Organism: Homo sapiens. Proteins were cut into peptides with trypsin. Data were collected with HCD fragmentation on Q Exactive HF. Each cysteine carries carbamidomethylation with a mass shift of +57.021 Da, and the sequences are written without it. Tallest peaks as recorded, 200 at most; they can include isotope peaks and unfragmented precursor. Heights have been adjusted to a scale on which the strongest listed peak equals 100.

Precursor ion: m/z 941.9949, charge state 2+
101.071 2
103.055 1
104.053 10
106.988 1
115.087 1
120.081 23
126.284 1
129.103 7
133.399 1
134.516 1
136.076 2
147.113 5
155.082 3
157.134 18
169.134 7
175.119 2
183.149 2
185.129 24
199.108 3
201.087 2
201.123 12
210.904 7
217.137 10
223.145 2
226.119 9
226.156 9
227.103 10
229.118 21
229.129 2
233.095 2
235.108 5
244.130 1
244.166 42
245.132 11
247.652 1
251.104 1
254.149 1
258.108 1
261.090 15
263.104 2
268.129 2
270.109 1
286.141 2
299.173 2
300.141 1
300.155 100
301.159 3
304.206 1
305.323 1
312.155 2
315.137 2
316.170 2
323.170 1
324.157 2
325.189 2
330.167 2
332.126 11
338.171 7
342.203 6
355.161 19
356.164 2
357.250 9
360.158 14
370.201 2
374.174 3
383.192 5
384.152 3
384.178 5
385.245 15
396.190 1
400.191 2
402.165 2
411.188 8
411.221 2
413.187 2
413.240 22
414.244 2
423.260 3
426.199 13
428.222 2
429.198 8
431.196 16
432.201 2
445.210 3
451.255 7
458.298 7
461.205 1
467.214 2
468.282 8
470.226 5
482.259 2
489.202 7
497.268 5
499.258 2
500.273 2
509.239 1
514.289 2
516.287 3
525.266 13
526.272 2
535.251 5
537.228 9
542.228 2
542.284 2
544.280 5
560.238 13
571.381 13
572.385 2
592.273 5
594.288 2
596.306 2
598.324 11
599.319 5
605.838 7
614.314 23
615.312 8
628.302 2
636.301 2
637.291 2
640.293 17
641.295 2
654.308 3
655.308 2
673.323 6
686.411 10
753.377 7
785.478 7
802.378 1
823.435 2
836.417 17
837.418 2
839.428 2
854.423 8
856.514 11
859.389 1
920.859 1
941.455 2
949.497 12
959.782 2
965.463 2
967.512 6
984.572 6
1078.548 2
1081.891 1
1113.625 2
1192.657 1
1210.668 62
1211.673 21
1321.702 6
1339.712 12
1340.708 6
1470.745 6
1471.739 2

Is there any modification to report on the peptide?
None to report.

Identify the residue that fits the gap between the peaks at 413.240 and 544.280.
The gap comes to 131.040. The residue that fits is methionine (M), residue mass 131.040.

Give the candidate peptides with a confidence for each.
1. ALDLMEPEQAVDLTLPK (0.99)

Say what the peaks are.
m/z 147.113: y1 +K
m/z 244.166: y2 +P
m/z 357.250: y3 +L
m/z 458.298: y4 +T
m/z 571.381: y5 +L
m/z 686.411: y6 +D
m/z 785.478: y7 +V
m/z 856.514: y8 +A
m/z 984.572: y9 +Q
m/z 1113.625: y10 +E
m/z 1210.668: y11 +P
m/z 605.838: y11²⁺
m/z 1339.712: y12 +E
m/z 1470.745: y13 +M
m/z 185.129: b2 +AL
m/z 300.155: b3 +D
m/z 413.240: b4 +L
m/z 544.280: b5 +M
m/z 673.323: b6 +E
m/z 129.103: y1-H2O
m/z 226.156: y2-H2O
m/z 1192.657: y11-H2O
m/z 1321.702: y12-H2O
m/z 157.134: a2
m/z 385.245: a4
m/z 516.287: a5
m/z 199.108: int. EP-CO
m/z 201.123: int. LD-CO
m/z 217.137: int. LM-CO
m/z 227.103: int. EP
m/z 229.118: int. LD
m/z 233.095: int. ME-CO
m/z 245.132: int. LM
m/z 258.108: int. EQ
m/z 261.090: int. ME
m/z 286.141: int. AVD
m/z 299.173: int. QAV
m/z 312.155: int. DLT-H2O
m/z 330.167: int. DLT
m/z 342.203: int. LDL
m/z 355.161: int. PEQ
m/z 356.164: int. LME-H2O
m/z 360.158: int. DLM
m/z 374.174: int. LME
m/z 426.199: int. PEQA
m/z 489.202: int. DLME
m/z 525.266: int. PEQAV
m/z 640.293: int. PEQAVD
m/z 101.071: Q immonium
m/z 104.053: M immonium
m/z 301.159: b3 13C
m/z 414.244: b4 13C
m/z 526.272: int. PEQAV 13C
m/z 572.385: y5 13C
m/z 641.295: int. PEQAVD 13C
m/z 1211.673: y11 13C
m/z 1340.708: y12 13C
m/z 1471.739: y13 13C

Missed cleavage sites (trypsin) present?
No site was missed.

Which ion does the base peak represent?
The ion b3 gives the peak at m/z 300.155; it corresponds to the first 3 residues (ALD), charge 1+.